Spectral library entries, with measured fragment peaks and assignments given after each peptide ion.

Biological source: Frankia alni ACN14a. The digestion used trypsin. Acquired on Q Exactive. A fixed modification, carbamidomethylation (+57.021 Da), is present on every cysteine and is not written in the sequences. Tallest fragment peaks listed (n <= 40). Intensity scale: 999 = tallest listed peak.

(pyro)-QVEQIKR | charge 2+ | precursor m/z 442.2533
70.0659	201	?
72.0817	146	immonium V
84.0450	150	a1
86.0972	285	immonium L/I
101.0716	224	immonium Q
102.0555	476	immonium E
110.0717	145	?
112.0871	80	immonium R-NH3
129.0661	71	?
129.1028	184	?
173.1283	83	?
175.1193	950	y1
183.1132	999	a2
197.1298	75	?
211.1076	272	b2
214.1557	84	?
240.0979	188	int(EQ-H2O)
250.6450	67	?
258.1086	170	int(EQ)
263.6771	202	?
264.1692	226	y4-NH3^2
272.6826	80	y4^2
303.2143	555	y2
319.6856	148	?
328.1981	394	y5-H2O^2
337.2025	170	y5^2
340.1509	241	b3
342.6881	65	?
357.1776	141	int(VEQ)
416.2986	491	y3
425.2524	112	?
433.2479	97	p-H2O^2
433.7422	164	p-NH3^2
468.2086	133	b4
485.2847	75	?
500.2819	118	?
527.3306	107	y4-NH3
544.3579	326	y4
673.3998	158	y5
684.3662	75	?
Confidence in the match: confident

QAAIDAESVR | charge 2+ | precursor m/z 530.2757
74.0607	101	?
84.0450	116	immonium E-H2O
84.0815	138	?
86.0971	888	immonium L/I
101.0715	143	a1
110.0716	138	?
129.1026	195	?
154.0977	251	?
155.0818	174	?
157.1337	214	?
170.1540	542	?
172.1082	251	a2
175.1193	441	y1
182.0926	319	b2-H2O
183.1644	85	?
200.1031	224	b2
253.1302	180	b3-H2O
254.1135	98	b3-NH3
271.1409	173	b3
276.1673	191	?
339.2017	133	?
361.2201	195	y3
385.2700	108	?
443.1400	95	?
451.3174	200	?
474.2509	117	?
481.2405	103	b5-H2O
490.2614	129	y4
508.5972	120	?
508.9322	104	?
521.2706	784	p-H2O^2
561.2997	576	y5
602.2900	92	?
615.8071	99	?
676.3271	999	y6
789.4125	282	y7
850.4434	110	?
859.4719	81	?
860.4489	477	y8
931.4939	84	y9
Confidence in the match: confident

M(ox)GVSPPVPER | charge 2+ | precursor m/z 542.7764
86.0972	213	?
101.0714	45	?
110.0719	117	?
112.0875	41	immonium R-NH3
129.1027	54	?
141.0658	51	b2-CH4SO
175.1191	218	y1
177.0700	74	a2
187.1084	46	int(VS)
199.1808	62	?
205.0646	488	b2
212.1040	109	?
212.1394	109	?
222.1243	41	?
240.1345	228	b3-CH4SO
276.1382	159	a3
286.1240	42	b3-H2O
294.1806	74	int(PPV)
304.1327	700	b3
309.1569	45	?
327.1677	87	b4-CH4SO
347.6981	290	y6^2
373.1536	145	b4-H2O
384.1866	63	y3-NH3
391.1653	87	b4
401.2151	270	y3
460.6020	47	?
510.7779	55	p-CH4SO^2
513.8186	81	?
520.2852	46	?
571.3308	64	?
597.3370	250	y5
635.3749	77	?
690.8992	44	?
694.3889	822	y6
699.4086	54	?
705.3843	48	?
781.4213	999	y7
880.4841	75	y8
937.5164	75	y9
Confidence in the match: confident